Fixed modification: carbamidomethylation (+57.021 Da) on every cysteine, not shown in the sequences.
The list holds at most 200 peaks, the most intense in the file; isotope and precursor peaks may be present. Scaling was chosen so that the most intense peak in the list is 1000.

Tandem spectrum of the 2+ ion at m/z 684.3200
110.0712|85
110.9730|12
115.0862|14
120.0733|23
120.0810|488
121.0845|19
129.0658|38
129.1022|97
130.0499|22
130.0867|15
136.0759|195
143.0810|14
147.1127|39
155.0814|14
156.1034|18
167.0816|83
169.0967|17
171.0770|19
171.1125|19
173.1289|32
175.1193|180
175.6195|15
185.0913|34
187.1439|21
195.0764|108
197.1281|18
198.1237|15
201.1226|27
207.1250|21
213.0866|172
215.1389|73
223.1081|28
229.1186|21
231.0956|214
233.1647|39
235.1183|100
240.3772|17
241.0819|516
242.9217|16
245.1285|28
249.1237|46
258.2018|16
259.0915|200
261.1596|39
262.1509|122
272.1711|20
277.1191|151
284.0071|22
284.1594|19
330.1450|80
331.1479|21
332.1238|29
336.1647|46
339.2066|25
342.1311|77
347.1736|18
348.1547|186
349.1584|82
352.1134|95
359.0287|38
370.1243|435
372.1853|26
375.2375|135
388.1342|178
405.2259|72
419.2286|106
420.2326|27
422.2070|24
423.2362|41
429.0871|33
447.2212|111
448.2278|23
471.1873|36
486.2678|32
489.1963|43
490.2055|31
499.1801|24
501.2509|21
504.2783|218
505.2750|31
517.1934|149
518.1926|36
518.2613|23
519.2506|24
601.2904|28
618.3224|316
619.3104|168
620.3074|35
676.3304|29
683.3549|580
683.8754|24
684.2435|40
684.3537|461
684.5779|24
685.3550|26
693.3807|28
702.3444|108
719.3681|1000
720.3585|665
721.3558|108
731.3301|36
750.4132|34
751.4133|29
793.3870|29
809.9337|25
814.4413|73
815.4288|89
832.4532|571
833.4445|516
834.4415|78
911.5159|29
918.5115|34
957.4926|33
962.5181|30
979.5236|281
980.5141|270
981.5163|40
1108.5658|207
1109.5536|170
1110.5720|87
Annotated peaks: y6+ = 720.3585 | b2-H2O+ = 241.0819 | y7+ = 833.4445 | imm F = 120.0810 | b3-H2O+ = 370.1243 | y8+ = 980.5141 | y4+ = 504.2783 | a2+ = 231.0956 | b2+ = 259.0915 | y1+ = 175.1193 | b3+ = 388.1342 | y9+ = 1109.5536 | y5+ = 619.3104 | internal-EF = 277.1191 | b4-H2O+ = 517.1934 | y3+ = 375.2375 | y2+ = 262.1509 | y6-H2O+ = 702.3444 | y6+ 13C = 721.3558 | y7-H2O+ = 815.4288 | y7+ 13C = 834.4415 | internal-LT = 215.1389 | internal-EF-CO = 249.1237 | y8+ 13C = 981.5163 | internal-FL = 261.1596 | internal-FL-CO = 233.1647 | b6-H2O+ = 731.3301 | b4-H2O+ 13C = 518.1926 | y4-H2O+ = 486.2678 | internal-LS-CO = 173.1289 | y8-H2O+ = 962.5181 | y5-H2O+ = 601.2904 | y2-NH3+ = 245.1285 | internal-LS = 201.1226 | internal-EEFL = 519.2506 | internal-LT-CO = 187.1439 | imm F 13C = 121.0845 | internal-LT-H2O = 197.1281
Peptide: EEEFLTN[+0.9840]ELSR
Confidence: good, 95%
Other contenders: -
Elemental formula: C58H90N14O24 | Explained intensity: 46% | From protein: Coiled-coil domain-containing protein 6 (CCDC6, Q16204) | Protein's organism: Homo sapiens | Observed mass: 1366.625 Da | Order not fixed by the main ion series: none

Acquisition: Sample source (organism): Homo sapiens. The protein sample was treated with trypsin for digestion. Fragmentation = HCD.